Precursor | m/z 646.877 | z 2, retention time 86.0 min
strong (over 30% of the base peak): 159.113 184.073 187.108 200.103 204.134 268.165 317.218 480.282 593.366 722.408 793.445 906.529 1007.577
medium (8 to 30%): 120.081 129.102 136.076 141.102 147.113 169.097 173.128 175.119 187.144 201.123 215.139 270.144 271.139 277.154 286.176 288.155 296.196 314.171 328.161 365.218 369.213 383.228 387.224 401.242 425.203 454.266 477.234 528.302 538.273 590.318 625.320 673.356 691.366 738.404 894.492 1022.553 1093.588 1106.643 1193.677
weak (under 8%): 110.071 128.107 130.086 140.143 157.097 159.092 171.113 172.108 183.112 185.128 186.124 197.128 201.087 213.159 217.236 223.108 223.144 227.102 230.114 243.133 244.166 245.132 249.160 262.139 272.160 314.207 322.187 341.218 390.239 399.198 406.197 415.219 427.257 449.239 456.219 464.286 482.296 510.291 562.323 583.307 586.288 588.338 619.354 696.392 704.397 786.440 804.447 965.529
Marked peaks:
m/z 793.445: y7
m/z 1007.577: y9
m/z 187.108: b2
m/z 906.529: y8
m/z 159.113: a2
m/z 268.165: b3-18
m/z 480.282: y4
m/z 204.134: y2
m/z 317.218: y3
m/z 722.408: y6
m/z 593.366: y5
m/z 201.123: int VT
m/z 173.128: int VT-28
m/z 1106.643: y10
m/z 270.144: int SVT-18
m/z 187.144: int TL-28
m/z 314.171: int LAE
m/z 369.213: b4-18
m/z 1193.677: y11
m/z 215.139: int TL
m/z 129.102: y1-18
m/z 288.155: int SVT
m/z 136.076: imm. Y
m/z 169.097: b2-18
m/z 147.113: y1
m/z 387.224: b4
m/z 286.176: b3
m/z 477.234: int AELY
m/z 296.196: int VTL-18
m/z 277.154: int LY
m/z 401.242: int SVTL
m/z 415.219: int TLAE
m/z 186.124: y2-18
m/z 183.112: int VT-18
m/z 427.257: int LAEL
m/z 406.197: int ELY
m/z 197.128: int TL-18
m/z 185.128: int LA
m/z 704.397: y6-18
m/z 130.086: y1-17
m/z 249.160: int LY-28
m/z 243.133: int EL
m/z 171.113: int LG
m/z 390.239: int LYL
m/z 588.338: y11-18^2+
m/z 201.087: int AE
m/z 482.296: b5-18
m/z 314.207: int VTL
Putative IDs:
* VSVTLAELYLGK (99%)
PTMs: none
Elemental formula: C60H101N13O18
Monoisotopic mass: 1291.7388 Da
Matched intensity: 69%
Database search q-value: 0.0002
Source protein: Chaperone regulator (A0A0F7SQ44)
Neutral mass: 1291.739 Da
Residues the ladder does not order: none

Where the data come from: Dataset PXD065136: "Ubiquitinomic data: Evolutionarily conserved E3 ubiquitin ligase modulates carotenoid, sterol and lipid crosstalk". organism=Phaffia rhodozyma. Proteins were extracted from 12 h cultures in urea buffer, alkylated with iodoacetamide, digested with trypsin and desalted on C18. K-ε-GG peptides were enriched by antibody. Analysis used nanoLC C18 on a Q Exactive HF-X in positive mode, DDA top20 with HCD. Recorded for this sample: strain: CBS 6938; material: cells; time: 12 h culture; extract: K-ε-GG ubiquitin remnant peptide enrichment. Digestion of the proteins employed trypsin. For these measurements the instrument was Q Exactive HF-X and fragmentation was done by HCD.